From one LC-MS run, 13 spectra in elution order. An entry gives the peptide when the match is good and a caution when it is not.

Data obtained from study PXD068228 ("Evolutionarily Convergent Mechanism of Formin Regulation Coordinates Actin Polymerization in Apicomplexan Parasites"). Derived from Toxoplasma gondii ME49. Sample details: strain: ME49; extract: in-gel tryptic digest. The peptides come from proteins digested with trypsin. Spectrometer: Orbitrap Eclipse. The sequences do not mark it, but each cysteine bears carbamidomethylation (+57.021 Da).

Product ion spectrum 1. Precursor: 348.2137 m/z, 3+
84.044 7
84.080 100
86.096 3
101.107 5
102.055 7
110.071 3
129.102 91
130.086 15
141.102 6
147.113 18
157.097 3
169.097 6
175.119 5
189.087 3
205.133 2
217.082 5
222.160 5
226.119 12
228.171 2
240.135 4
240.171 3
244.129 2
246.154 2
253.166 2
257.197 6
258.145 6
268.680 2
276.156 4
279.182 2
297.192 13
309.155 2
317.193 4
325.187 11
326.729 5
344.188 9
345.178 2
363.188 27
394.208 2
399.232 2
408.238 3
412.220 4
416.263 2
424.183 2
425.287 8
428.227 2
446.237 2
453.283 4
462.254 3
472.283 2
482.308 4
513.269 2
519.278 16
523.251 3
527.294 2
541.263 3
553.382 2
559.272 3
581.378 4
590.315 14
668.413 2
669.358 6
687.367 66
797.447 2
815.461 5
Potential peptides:
1) VKKPAGVSEK (0.99)
Modified residues: none
Theoretical neutral mass: 1041.6182 Da
Cleavages seen: 9 of 9
Protein's organism: Toxoplasma gondii
Ions assigned: 84.080 -> imm K-NH3, 129.102 -> y(1)-H2O, 687.367 -> y(7), 363.188 -> y(3), 147.113 -> y(1), 519.278 -> y(5), 130.086 -> y(1)-NH3, 590.315 -> y(6), 297.192 -> internal-KPA, 226.119 -> internal-PAG, 325.187 -> internal-PAGV, 344.188 -> y(7)^2, 425.287 -> internal-KKPA, 102.055 -> imm E, 84.044 -> imm E-H2O, 258.145 -> y(2)-H2O, 669.358 -> y(7)-H2O, 815.461 -> y(8), 101.107 -> imm K, 276.156 -> y(2), 581.378 -> b(6), 412.220 -> internal-PAGVS, 541.263 -> internal-PAGVSE, 462.254 -> y(4), 408.238 -> y(8)^2, 797.447 -> y(8)-H2O, 345.178 -> y(3)-H2O, 228.171 -> b(2), 472.283 -> y(9)^2, 399.232 -> y(8)-H2O^2, 553.382 -> a(6), 244.129 -> internal-GVS

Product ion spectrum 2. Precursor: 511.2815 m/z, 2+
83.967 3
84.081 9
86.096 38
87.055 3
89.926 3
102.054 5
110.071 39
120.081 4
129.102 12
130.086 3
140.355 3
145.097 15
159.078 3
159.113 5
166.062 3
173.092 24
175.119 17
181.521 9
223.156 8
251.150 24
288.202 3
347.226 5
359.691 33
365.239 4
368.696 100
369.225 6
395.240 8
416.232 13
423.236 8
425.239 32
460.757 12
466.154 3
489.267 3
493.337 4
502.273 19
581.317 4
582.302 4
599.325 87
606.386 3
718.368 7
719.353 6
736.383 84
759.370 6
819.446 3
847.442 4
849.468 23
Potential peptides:
1) TAIHSSHLR (0.99)
Modified residues: none
Theoretical neutral mass: 1020.5465 Da
Cleavages seen: 6 of 8
Protein's organism: Toxoplasma gondii
Ions assigned: 368.696 -> y(6)^2, 599.325 -> y(5), 736.383 -> y(6), 110.071 -> imm H, 86.096 -> imm L/I, 359.691 -> y(6)-H2O^2, 425.239 -> y(7)^2, 173.092 -> b(2), 251.150 -> internal-IH, 849.468 -> y(7), 502.273 -> parent-H2O^2, 175.119 -> y(1), 145.097 -> a(2), 416.232 -> y(7)-H2O^2, 460.757 -> y(8)^2, 395.240 -> a(4), 223.156 -> internal-IH-CO, 423.236 -> b(4), 718.368 -> y(6)-H2O, 719.353 -> y(6)-NH3, 581.317 -> y(5)-H2O, 582.302 -> y(5)-NH3, 847.442 -> b(8), 288.202 -> y(2), 819.446 -> a(8)

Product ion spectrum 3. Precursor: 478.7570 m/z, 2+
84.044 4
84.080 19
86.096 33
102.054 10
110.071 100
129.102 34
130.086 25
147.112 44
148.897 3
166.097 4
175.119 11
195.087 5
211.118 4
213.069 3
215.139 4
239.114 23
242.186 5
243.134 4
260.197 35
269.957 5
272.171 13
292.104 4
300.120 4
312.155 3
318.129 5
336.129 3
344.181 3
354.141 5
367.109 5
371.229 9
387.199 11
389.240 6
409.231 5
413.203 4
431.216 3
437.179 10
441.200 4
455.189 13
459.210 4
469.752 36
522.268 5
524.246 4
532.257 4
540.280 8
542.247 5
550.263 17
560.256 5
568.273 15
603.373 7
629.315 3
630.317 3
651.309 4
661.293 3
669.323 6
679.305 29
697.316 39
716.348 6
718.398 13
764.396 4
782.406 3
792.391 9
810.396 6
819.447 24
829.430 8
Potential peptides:
1) HTDTIELK (0.99)
Modified residues: none
Theoretical neutral mass: 955.4975 Da
Cleavages seen: 7 of 7
Protein's organism: Toxoplasma gondii
Ions assigned: 110.071 -> imm H, 147.112 -> y(1), 697.316 -> b(6), 469.752 -> parent-H2O^2, 260.197 -> y(2), 129.102 -> y(1)-H2O, 86.096 -> imm L/I, 679.305 -> b(6)-H2O, 130.086 -> y(1)-NH3, 819.447 -> y(7), 239.114 -> b(2), 84.080 -> imm K-NH3, 550.263 -> b(5)-H2O, 568.273 -> b(5), 455.189 -> b(4), 718.398 -> y(6), 102.054 -> imm E, 437.179 -> b(4)-H2O, 371.229 -> y(3)-H2O, 792.391 -> b(7)-H2O, 540.280 -> a(5), 603.373 -> y(5), 389.240 -> y(3), 810.396 -> b(7), 669.323 -> a(6), 242.186 -> y(2)-H2O, 318.129 -> internal-TDT, 354.141 -> b(3), 243.134 -> internal-IE, 459.210 -> internal-DTIE, 300.120 -> internal-TDT-H2O, 215.139 -> internal-TI, 211.118 -> a(2), 84.044 -> imm E-H2O, 344.181 -> internal-TIE, 336.129 -> b(3)-H2O, 431.216 -> internal-TDTI, 782.406 -> a(7)

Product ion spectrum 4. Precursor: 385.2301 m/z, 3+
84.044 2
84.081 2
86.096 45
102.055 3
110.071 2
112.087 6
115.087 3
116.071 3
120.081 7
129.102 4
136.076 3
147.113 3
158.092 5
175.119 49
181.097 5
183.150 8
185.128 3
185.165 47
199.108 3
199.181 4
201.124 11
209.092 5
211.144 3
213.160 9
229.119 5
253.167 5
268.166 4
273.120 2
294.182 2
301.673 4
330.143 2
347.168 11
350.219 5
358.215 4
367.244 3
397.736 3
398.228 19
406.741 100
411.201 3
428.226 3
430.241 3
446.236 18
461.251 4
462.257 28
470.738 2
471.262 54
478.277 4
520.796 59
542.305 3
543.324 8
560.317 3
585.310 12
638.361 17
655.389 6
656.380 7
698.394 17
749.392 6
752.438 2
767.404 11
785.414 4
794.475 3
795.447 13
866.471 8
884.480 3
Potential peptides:
1) LVEPLRVGDR (0.90)
Modified residues: none
Theoretical neutral mass: 1152.6615 Da
Cleavages seen: 8 of 9
Ions assigned: 406.741 -> y(7)^2, 520.796 -> y(9)^2, 471.262 -> y(8)^2, 175.119 -> y(1), 185.165 -> a(2), 86.096 -> imm L/I, 462.257 -> y(8)-H2O^2, 398.228 -> y(7)-NH3^2, 446.236 -> y(4), 638.361 -> internal-PLRVGD, 698.394 -> y(6)-NH3, 795.447 -> y(7)-NH3, 585.310 -> y(5)-NH3, 347.168 -> y(3), 201.124 -> internal-VE-CO, 213.160 -> b(2), 183.150 -> internal-PL-CO, 112.087 -> imm R-NH3, 158.092 -> y(1)-NH3, 229.119 -> internal-VE, 301.673 -> y(5)^2, 358.215 -> y(6)^2, 397.736 -> y(7)-H2O^2, 367.244 -> internal-PLR, 102.055 -> imm E, 428.226 -> y(4)-H2O, 211.144 -> internal-PL, 273.120 -> y(2)-NH3, 84.044 -> imm E-H2O, 330.143 -> y(3)-NH3

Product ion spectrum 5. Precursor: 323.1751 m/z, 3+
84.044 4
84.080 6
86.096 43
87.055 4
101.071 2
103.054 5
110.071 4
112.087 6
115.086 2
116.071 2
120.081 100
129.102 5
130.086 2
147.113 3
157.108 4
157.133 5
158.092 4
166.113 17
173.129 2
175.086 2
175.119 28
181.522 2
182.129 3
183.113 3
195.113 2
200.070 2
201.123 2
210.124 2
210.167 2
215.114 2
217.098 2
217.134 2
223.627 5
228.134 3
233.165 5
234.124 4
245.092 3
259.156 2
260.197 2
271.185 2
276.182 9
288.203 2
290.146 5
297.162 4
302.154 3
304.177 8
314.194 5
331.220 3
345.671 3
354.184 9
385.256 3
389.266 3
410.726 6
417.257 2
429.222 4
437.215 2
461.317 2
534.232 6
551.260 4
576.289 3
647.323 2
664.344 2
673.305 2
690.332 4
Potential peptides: no reliable match

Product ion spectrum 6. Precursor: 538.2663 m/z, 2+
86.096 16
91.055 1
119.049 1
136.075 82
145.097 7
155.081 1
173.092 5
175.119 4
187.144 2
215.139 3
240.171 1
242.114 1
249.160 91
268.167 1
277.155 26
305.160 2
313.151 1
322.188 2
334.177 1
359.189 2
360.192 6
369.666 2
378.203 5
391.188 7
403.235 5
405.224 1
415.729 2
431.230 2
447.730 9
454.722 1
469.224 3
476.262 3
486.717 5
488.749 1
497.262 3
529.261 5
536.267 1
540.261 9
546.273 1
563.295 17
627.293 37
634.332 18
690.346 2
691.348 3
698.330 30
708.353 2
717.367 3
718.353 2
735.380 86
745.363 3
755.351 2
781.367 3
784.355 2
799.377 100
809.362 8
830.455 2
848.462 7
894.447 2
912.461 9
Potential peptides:
1) YLTASAM(ox)FR (0.99)
Modified residues: oxidation on M7
Theoretical neutral mass: 1074.5168 Da
Cleavages seen: 8 of 8
Protein's organism: Toxoplasma gondii
Ions assigned: 799.377 -> y(7), 249.160 -> a(2), 735.380 -> y(7)-CH4SO, 136.075 -> imm Y, 627.293 -> y(5), 698.330 -> y(6), 277.155 -> b(2), 634.332 -> y(6)-CH4SO, 563.295 -> y(5)-CH4SO, 86.096 -> imm L/I, 912.461 -> y(8), 540.261 -> y(4), 447.730 -> y(8)-H2O^2, 848.462 -> y(8)-CH4SO, 145.097 -> internal-TA-CO, 391.188 -> y(7)-H2O^2, 360.192 -> b(3)-H2O, 378.203 -> b(3), 173.092 -> internal-TA, 529.261 -> parent-H2O^2, 175.119 -> y(1), 476.262 -> y(4)-CH4SO, 469.224 -> y(3), 781.367 -> y(7)-H2O, 215.139 -> internal-LT, 894.447 -> y(8)-H2O, 322.188 -> y(2), 187.144 -> internal-LT-CO, 690.346 -> b(7)-CH4SO, 431.230 -> b(4)-H2O, 305.160 -> y(2)-NH3, 405.224 -> y(3)-CH4SO, 155.081 -> internal-TA-H2O, 536.267 -> b(5)

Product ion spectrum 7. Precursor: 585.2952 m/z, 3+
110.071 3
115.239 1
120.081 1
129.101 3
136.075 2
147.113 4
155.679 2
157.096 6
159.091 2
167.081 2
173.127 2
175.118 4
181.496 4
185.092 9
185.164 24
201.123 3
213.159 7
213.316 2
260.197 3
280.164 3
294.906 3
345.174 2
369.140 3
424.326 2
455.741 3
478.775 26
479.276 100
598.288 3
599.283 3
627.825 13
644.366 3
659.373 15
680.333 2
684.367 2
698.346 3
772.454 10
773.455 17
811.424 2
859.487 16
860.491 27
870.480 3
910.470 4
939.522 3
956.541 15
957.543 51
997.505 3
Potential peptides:
1) EAADIGSLSHEAVGELR (0.90)
Modified residues: none
Theoretical neutral mass: 1752.8642 Da
Cleavages seen: 6 of 16
Protein's organism: Toxoplasma gondii
Ions assigned: 627.825 -> y(12)^2, 175.118 -> y(1), 910.470 -> y(8), 997.505 -> y(9), 644.366 -> y(6), 369.140 -> b(4)-H2O, 110.071 -> imm H, 455.741 -> y(8)^2, 684.367 -> y(13)^2
Probable co-eluting peptide: VLPSIGNEVLK/2 at m/z 584.85, with 147.113 -> y(1), 213.159 -> b(2), 260.197 -> y(2), 659.373 -> y(6), 772.454 -> y(7), 859.487 -> y(8), 956.541 -> y(9)

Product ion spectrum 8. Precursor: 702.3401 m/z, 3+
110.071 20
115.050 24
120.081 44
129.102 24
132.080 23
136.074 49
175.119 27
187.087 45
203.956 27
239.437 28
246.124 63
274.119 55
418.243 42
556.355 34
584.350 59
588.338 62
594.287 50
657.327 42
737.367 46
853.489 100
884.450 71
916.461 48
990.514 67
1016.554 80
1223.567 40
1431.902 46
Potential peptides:
1) SWTDAAHLQIM(ox)QLSSSSAR (0.60)
Ions assigned: 884.450 -> y(17)-CH4SO^2, 246.124 -> a(2), 274.119 -> b(2), 594.287 -> y(6), 916.461 -> y(17)^2, 737.367 -> y(13)^2, 175.119 -> y(1), 110.071 -> imm H
Probable co-eluting peptide: RGGISIPTAYVSSVEPVSASK/3 at m/z 702.38, with 584.350 -> b(6), 588.338 -> y(6), 853.489 -> b(9), 990.514 -> y(10), 1016.554 -> b(10)

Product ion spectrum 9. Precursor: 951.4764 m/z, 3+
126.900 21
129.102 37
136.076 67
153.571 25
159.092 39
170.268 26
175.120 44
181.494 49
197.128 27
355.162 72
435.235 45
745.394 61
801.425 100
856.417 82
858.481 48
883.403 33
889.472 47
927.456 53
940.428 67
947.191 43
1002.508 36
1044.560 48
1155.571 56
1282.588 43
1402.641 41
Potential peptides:
1) AVREEVGDAPEEVGLEQWIQVQQSR (0.90)
Modified residues: none
Theoretical neutral mass: 2851.4100 Da
Cleavages seen: 7 of 24
Protein's organism: Toxoplasma gondii
Ions assigned: 856.417 -> b(8), 745.394 -> y(6), 927.456 -> b(9), 1044.560 -> y(8), 858.481 -> y(7), 175.120 -> y(1), 1282.588 -> b(12), 159.092 -> imm W

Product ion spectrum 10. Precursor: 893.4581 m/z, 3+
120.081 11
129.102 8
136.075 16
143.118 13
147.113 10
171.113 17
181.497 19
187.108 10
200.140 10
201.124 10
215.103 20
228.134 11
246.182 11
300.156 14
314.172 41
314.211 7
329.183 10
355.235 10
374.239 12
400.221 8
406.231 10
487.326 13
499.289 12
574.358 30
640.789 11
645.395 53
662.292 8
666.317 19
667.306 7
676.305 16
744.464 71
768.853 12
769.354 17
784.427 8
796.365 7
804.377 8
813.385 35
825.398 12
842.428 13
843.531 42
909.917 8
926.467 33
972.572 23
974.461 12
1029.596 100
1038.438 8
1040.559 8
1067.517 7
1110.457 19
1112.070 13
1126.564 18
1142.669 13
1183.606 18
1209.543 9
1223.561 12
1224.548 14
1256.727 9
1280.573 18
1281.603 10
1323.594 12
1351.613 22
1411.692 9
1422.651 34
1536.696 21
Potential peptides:
1) VDVLTEQGDHDAAANLGEVVASLQVK (0.99)
Modified residues: none
Theoretical neutral mass: 2677.3559 Da
Cleavages seen: 19 of 25
Protein's organism: Toxoplasma gondii
Ions assigned: 1029.596 -> y(10), 744.464 -> y(7), 645.395 -> y(6), 843.531 -> y(8), 314.172 -> b(3), 1422.651 -> b(14), 574.358 -> y(5), 972.572 -> y(9), 1351.613 -> b(13), 1536.696 -> b(15), 215.103 -> b(2), 1280.573 -> b(12), 1126.564 -> y(22)^2, 769.354 -> b(15)^2 iso1, 171.113 -> internal-LG, 676.305 -> b(13)^2, 300.156 -> internal-LGE, 1142.669 -> y(11), 143.118 -> internal-LG-CO, 487.326 -> y(4), 842.428 -> b(8), 825.398 -> b(16)^2, 374.239 -> y(3), 768.853 -> b(15)^2, 228.134 -> internal-NL, 246.182 -> y(2), 640.789 -> b(12)^2, 187.108 -> a(2), 329.183 -> internal-SLQ, 147.113 -> y(1), 200.140 -> internal-NL-CO, 201.124 -> internal-SL, 1209.543 -> b(11), 1256.727 -> y(12), 909.917 -> b(18)-NH3^2, 400.221 -> internal-ASLQ, 784.427 -> y(16)-NH3^2, 129.102 -> y(1)-H2O, 314.211 -> internal-VLT, 1067.517 -> y(21)-NH3^2, 667.306 -> b(13)-H2O^2

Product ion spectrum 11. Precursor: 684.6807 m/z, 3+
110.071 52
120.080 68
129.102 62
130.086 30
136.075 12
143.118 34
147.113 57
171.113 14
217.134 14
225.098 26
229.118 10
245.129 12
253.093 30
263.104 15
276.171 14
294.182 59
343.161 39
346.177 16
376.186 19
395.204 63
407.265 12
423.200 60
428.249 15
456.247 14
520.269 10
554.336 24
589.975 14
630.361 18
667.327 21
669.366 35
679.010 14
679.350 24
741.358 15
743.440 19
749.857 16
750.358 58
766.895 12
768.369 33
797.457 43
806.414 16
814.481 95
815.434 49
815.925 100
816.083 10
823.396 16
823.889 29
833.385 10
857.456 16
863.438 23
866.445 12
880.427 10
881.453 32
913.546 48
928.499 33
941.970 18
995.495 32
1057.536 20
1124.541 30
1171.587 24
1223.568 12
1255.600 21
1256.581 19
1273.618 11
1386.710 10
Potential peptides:
1) GLDHPFTLNEMKDFLFK (0.99)
Modified residues: none
Theoretical neutral mass: 2051.0186 Da
Cleavages seen: 14 of 16
Protein's organism: Toxoplasma gondii
Ions assigned: 120.080 -> imm F, 395.204 -> a(4), 129.102 -> y(1)-H2O, 423.200 -> b(4), 294.182 -> y(2), 750.358 -> b(7)-H2O, 147.113 -> y(1), 110.071 -> imm H, 815.434 -> y(13)^2, 797.457 -> y(6), 669.366 -> y(5), 143.118 -> a(2), 768.369 -> b(7), 928.499 -> y(7), 881.453 -> b(8), 995.495 -> b(9), 1124.541 -> b(10), 130.086 -> y(1)-NH3, 253.093 -> internal-DH, 225.098 -> internal-DH-CO, 1171.587 -> y(9), 679.350 -> parent-NH3^3 iso1, 554.336 -> y(4), 863.438 -> b(8)-H2O, 667.327 -> b(6), 1057.536 -> y(8), 376.186 -> internal-DFL, 749.857 -> b(13)^2, 823.396 -> b(14)^2, 806.414 -> y(13)-H2O^2, 346.177 -> internal-PFT, 263.104 -> internal-DF, 171.113 -> b(2), 456.247 -> y(7)-NH3^2, 217.134 -> internal-PF-CO, 679.010 -> parent-NH3^3, 276.171 -> y(2)-H2O, 407.265 -> y(3), 245.129 -> internal-PF, 766.895 -> y(12)^2, 229.118 -> internal-LD, 520.269 -> y(8)-H2O^2

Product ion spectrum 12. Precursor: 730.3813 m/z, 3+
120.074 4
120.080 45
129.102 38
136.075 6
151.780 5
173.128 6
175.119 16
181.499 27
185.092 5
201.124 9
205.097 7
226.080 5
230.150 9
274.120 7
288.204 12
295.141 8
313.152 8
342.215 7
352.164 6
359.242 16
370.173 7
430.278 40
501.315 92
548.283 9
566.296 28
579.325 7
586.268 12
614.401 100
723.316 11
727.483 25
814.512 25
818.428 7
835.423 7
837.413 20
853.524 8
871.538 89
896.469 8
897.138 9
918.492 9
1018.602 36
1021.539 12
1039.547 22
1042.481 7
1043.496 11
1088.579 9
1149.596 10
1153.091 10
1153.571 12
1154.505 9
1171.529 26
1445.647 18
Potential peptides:
1) GPSAGPVSSTSNEFGSLLAAALR (0.99)
Modified residues: none
Theoretical neutral mass: 2188.1124 Da
Cleavages seen: 14 of 22
Protein's organism: Toxoplasma gondii
Ions assigned: 614.401 -> y(6), 501.315 -> y(5), 871.538 -> y(9), 120.080 -> imm F, 430.278 -> y(4), 1018.602 -> y(10), 566.296 -> b(7), 1171.529 -> b(13), 727.483 -> y(7), 814.512 -> y(8), 175.119 -> y(1), 359.242 -> y(3), 288.204 -> y(2), 548.283 -> b(7)-H2O, 1154.505 -> b(13)-NH3, 201.124 -> internal-SL, 295.141 -> b(4)-H2O, 853.524 -> y(9)-H2O, 313.152 -> b(4), 1042.481 -> b(12), 342.215 -> y(3)-NH3, 370.173 -> b(5), 205.097 -> internal-FG, 173.128 -> internal-SL-CO, 352.164 -> b(5)-H2O, 185.092 -> internal-PS

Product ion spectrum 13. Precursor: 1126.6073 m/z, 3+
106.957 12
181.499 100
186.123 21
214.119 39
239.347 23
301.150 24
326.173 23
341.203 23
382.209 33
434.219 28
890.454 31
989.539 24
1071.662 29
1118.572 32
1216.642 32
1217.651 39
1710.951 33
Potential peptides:
1) NVSVVPTSAVTGEGVPDLLNLVVQVNQTLMQR (0.60)
Ions assigned: 1217.651 -> y(10) iso1, 214.119 -> b(2), 382.209 -> b(4)-H2O, 1216.642 -> y(10), 890.454 -> y(7), 434.219 -> y(3), 301.150 -> b(3), 326.173 -> internal-PDL, 186.123 -> a(2)